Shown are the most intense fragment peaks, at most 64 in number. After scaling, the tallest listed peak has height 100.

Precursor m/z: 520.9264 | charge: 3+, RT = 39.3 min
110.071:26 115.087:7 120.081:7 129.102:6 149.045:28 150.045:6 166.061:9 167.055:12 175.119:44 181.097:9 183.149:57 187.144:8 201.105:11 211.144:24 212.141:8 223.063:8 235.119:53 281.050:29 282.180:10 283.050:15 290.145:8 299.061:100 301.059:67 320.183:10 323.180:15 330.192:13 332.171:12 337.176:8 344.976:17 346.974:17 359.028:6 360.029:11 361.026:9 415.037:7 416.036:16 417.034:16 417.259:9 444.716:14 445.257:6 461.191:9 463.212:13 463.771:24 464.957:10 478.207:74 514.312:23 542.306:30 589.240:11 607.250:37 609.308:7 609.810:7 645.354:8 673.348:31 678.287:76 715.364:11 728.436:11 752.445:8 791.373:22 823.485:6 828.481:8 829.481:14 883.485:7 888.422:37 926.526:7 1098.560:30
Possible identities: {"MPPHPLPLAEGMDR": "very strong, 99%"}
Elemental formula: C68H109N19O19S2
Precursor error: -0.9 ppm
Share of listed intensity explained: 43%
Cleavages seen: 9 of 13
Species: Homo sapiens
Precursor neutral mass: 1559.757 Da
Interpreted peaks:
110.071 → immonium H
175.119 → y1+
201.105 → a2+
282.180 → int PLA
290.145 → y2+
332.171 → int PPH
337.176 → b6++
444.716 → y8++
445.257 → int PHPL
463.212 → b4+
478.207 → y4+
542.306 → int PPHPL
589.240 → y5-H2O+
607.250 → y5+
609.308 → y11-H2O++
609.810 → y11-H2O++ isotope
645.354 → a6+
673.348 → b6+
678.287 → y6+
715.364 → y13++
791.373 → y7+
883.485 → b8+
888.422 → y8+
1098.560 → y10+

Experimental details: Origin (species): Homo sapiens. Fragmentation: HCD.